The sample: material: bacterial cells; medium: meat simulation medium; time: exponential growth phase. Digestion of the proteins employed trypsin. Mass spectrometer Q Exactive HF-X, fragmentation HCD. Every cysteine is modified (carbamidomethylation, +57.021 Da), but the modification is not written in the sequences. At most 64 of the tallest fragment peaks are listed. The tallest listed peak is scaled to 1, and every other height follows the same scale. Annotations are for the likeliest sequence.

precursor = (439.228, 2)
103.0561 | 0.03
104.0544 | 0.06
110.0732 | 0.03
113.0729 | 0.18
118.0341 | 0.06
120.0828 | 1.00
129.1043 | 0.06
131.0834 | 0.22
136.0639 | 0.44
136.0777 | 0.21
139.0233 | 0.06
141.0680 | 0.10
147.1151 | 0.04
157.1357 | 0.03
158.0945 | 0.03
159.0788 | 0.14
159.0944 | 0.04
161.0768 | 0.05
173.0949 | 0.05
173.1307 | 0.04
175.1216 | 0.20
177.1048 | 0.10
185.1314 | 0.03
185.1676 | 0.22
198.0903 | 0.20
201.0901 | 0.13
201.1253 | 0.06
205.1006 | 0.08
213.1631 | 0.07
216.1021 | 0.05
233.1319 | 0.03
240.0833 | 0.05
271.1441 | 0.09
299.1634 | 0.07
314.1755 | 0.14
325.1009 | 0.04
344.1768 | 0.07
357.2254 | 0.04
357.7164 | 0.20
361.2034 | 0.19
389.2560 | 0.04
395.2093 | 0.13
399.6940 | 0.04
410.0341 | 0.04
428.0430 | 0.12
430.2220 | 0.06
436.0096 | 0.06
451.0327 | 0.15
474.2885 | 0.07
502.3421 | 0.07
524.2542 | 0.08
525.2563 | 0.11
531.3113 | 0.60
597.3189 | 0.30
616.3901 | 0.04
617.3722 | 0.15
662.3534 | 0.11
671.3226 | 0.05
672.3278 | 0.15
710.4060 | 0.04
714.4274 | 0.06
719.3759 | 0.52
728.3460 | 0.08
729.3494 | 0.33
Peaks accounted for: [(175.12, "y1+ +R"), (361.20, "y2+ +W"), (474.29, "y3+ +I"), (531.31, "y4+ +G"), (662.35, "y5+ +M"), (719.38, "y6+ +G"), (159.08, "b2+ +GT"), (216.10, "b3+ +G"), (158.09, "y1-NH3+"), (344.18, "y2-NH3+"), (141.07, "b2-H2O+"), (198.09, "b3-H2O+"), (131.08, "a2+"), (430.22, "prec-H2O++"), (104.05, "immonium M"), (159.09, "immonium W")]
Leading candidate: GTGMGIWR (99%)
PTMs: none
Formula: C38H60N12O10S
Matched intensity: 32%
Cleavages seen: 6 of 7
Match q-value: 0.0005
Protein's organism: Carnobacterium divergens
Observed mass: 876.441 Da
Order taken from the database: G1-T2
Apparently also in the isolation window: FGFEGYR (2+), giving b2+ 205.10, y3+ 395.21, y4+ 524.25, y5+ 671.32, y6+ 728.35